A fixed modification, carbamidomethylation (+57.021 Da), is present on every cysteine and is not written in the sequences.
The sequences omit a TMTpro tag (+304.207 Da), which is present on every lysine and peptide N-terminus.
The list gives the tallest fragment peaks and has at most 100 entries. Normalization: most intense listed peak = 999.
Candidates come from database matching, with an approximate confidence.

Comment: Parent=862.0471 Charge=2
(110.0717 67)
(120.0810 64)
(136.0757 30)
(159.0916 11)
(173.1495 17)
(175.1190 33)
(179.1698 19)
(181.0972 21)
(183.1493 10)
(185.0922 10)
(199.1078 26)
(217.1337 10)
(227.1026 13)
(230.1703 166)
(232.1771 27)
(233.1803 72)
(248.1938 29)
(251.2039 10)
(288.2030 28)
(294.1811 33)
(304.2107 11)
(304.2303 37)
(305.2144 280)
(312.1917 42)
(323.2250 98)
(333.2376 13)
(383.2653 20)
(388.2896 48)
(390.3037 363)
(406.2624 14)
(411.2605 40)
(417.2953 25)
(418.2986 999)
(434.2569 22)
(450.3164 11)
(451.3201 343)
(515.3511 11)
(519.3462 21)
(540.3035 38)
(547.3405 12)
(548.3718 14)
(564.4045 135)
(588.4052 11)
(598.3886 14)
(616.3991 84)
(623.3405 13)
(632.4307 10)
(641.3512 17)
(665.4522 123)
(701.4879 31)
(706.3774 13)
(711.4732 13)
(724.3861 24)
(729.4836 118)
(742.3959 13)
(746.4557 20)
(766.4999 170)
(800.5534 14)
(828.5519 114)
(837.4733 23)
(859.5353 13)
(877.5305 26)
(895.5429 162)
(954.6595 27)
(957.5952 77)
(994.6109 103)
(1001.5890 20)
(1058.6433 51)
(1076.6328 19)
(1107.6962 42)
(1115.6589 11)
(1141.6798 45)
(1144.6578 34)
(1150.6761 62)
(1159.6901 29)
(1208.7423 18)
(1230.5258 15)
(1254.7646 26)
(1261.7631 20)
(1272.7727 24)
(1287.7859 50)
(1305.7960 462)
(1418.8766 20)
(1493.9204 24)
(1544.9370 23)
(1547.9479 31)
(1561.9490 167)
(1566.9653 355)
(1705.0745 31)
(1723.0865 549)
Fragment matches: y1 at 451.3201, y2 at 564.4045, y3 at 665.4522, y4 at 766.4999, y5 at 895.5429, y6 at 994.6109, y7 at 1107.6962, y8 at 1208.7423, y9 at 1305.7960, b1 at 418.2986, b2 at 515.3511, b3 at 616.3991, b4 at 729.4836, b5 at 828.5519, b6 at 957.5952, b7 at 1058.6433, b8 at 1159.6901, b9 at 1272.7727, y5-H2O at 877.5305, y9-H2O at 1287.7859, b3-H2O at 598.3886, b4-H2O at 711.4732, b8-H2O at 1141.6798, b9-H2O at 1254.7646, a1 at 390.3037, a3 at 588.4052, a4 at 701.4879, a5 at 800.5534, precursor at 1723.0865, internal-PT-H2O at 181.0972, internal-PT at 199.1078, internal-PTL-H2O at 294.1811, internal-PTL at 312.1917, internal-PTLV at 411.2605, internal-PTLVE at 540.3035, internal-PTLVET at 641.3512, intact tag at 305.2144
Assignment: LPTLVETTLK
Chance of being right: 99%
Mods: only the fixed ones | Chemical formula: C67[13C]14H141N13[15N]4O22 | Share of listed intensity explained: 71% | Bond coverage: 9 of 9 | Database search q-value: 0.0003 | From protein: Serine/threonine-protein phosphatase (LOC103054252, A0A9F2W8Y8) | Residues whose order the peaks leave open: none

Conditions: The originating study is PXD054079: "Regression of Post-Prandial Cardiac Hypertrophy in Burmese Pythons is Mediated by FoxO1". Organism(s): Python bivittatus. The sample: material: heart ventricle tissue; mixed: pooled feeding timepoints (TMT multiplex). The peptides come from proteins digested with trypsin. MS/MS acquired on Q Exactive HF-X. Fragment peaks have been charge-reduced to 1+ wherever their charge could be determined.